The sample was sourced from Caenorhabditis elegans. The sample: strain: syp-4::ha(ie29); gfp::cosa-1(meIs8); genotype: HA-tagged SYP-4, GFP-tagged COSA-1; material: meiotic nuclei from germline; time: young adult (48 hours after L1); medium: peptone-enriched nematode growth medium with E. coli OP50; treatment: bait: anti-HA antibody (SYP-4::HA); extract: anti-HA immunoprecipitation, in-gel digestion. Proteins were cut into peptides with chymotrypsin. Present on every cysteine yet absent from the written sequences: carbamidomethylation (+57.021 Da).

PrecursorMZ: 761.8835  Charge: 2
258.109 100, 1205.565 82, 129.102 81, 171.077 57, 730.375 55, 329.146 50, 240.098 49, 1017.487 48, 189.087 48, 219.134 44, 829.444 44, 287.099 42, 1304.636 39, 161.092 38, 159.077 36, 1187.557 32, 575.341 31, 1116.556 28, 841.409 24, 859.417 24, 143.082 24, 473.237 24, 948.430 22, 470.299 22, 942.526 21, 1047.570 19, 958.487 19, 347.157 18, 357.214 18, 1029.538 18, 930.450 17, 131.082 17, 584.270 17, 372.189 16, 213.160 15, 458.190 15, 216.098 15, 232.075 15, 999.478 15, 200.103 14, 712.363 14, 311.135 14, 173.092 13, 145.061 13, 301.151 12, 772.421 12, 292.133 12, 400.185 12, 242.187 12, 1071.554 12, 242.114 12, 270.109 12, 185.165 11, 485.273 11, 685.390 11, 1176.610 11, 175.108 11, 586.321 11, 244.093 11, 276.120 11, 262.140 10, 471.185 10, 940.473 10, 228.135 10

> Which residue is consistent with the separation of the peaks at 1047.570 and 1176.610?
Peak-to-peak difference 129.040; matches glutamate (E), residue mass 129.043.

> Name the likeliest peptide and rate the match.
#1 STSAEGSTNLKEVLS, 99%

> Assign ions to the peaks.
y2 219.134, y5 575.341, y10 1047.570, y11 1176.610, b2 189.087, b3 276.120, b4 347.157, b10 948.430, b12 1205.565, b13 1304.636, b2-H2O 171.077, b3-H2O 258.109, b4-H2O 329.146, b5-H2O 458.190, b12-H2O 1187.557, a2 161.092, KEV internal 357.214, LKEV internal 470.299, NLKE internal 485.273

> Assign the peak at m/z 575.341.
That peak, m/z 575.341, is y5: the last 5 residues (KEVLS), charge 1+.

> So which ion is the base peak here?
That's b3-H2O at m/z 258.109, in other words the first 3 residues (STS), charge 1+ after loss of water.

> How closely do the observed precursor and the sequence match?
Against the calculated m/z of 761.8834, the error is +0.1 ppm.